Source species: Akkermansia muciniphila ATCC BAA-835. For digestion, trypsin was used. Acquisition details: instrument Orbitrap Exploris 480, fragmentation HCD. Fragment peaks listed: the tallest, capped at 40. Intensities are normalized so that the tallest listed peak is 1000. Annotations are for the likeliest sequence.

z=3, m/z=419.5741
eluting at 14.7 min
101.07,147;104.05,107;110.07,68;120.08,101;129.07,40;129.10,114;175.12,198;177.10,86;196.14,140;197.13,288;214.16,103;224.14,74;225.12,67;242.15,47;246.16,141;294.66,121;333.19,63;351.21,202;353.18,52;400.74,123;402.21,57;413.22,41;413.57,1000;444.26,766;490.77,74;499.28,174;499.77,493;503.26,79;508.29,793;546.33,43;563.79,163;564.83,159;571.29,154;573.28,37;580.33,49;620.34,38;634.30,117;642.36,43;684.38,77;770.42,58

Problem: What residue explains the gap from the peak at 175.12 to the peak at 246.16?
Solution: It works out to 71.04, which fits alanine (A) (residue mass 71.04).

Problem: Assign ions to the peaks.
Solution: 175.12 -> y1 +R | 246.16 -> y2 +A | 294.66 -> y5 2+ +GRE | 351.21 -> y6 2+ +I | 400.74 -> y7 2+ +V | 444.26 -> y8 2+ +S | 508.29 -> y9 2+ +Q | 564.83 -> y10 2+ +L | 242.15 -> b2 +QL | 571.29 -> y5-NH3 | 684.38 -> y6-NH3 | 499.28 -> y9-H2O 2+ | 499.77 -> y9-NH3 2+ | 224.14 -> b2-H2O | 225.12 -> b2-NH3 | 353.18 -> b3-NH3 | 101.07 -> a1 | 214.16 -> a2 | 413.57 -> p-H2O 3+

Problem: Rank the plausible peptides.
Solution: QLQSVIGREAR [99%]

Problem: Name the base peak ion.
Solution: m/z 413.57 is p-H2O 3+: the whole peptide after loss of water.

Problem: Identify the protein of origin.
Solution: Tryptophan synthase beta chain (trpB, B2ULG9), residues 201 to 211.

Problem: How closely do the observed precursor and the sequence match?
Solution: The calculated m/z equals 419.5738; accordingly, the error equals +0.6 ppm.

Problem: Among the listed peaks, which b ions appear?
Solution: b2.